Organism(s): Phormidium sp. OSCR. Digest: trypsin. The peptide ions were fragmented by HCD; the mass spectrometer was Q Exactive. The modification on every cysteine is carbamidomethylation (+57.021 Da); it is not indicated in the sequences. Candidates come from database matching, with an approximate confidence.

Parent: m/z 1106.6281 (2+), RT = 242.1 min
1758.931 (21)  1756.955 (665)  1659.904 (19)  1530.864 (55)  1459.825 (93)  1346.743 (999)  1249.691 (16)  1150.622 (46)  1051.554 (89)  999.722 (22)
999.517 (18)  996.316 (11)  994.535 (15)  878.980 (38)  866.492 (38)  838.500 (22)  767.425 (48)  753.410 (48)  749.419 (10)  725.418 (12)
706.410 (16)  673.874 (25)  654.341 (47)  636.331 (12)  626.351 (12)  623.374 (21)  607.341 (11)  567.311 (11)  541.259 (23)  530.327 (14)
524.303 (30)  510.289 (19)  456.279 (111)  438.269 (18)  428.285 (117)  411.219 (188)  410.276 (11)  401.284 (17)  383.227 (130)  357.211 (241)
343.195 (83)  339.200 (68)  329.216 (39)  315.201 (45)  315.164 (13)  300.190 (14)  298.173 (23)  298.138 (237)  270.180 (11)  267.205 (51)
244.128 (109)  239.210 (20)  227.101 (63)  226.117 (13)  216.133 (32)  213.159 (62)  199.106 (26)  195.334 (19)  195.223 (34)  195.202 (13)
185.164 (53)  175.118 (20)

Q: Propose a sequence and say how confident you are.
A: IVSGVPEAIPVVGSFMVELLR, probability 99%

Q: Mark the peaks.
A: 175.118 [y1]; 185.164 [a2]; 199.106 [internal PE-CO]; 213.159 [b2]; 226.117 [internal VSG-H2O]; 227.101 [internal PE]; 244.128 [internal VSG]; 298.138 [internal PEA]; 300.190 [b3]; 329.216 [a4]; 339.200 [b4-H2O]; 343.195 [internal VSGV]; 357.211 [b4]; 401.284 [y3]; 411.219 [internal PEAI]; 428.285 [a5]; 438.269 [b5-H2O]; 456.279 [b5]; 530.327 [y4]; 607.341 [internal PEAIPV]; 673.874 [y12^2]; 725.418 [a8]; 753.410 [b8]; 838.500 [a9]; 866.492 [b9]; 878.980 [y16^2]; 994.535 [y8]; 1051.554 [y9]; 1150.622 [y10]; 1249.691 [y11]; 1346.743 [y12]; 1459.825 [y13]; 1530.864 [y14]; 1659.904 [y15]; 1756.955 [y16]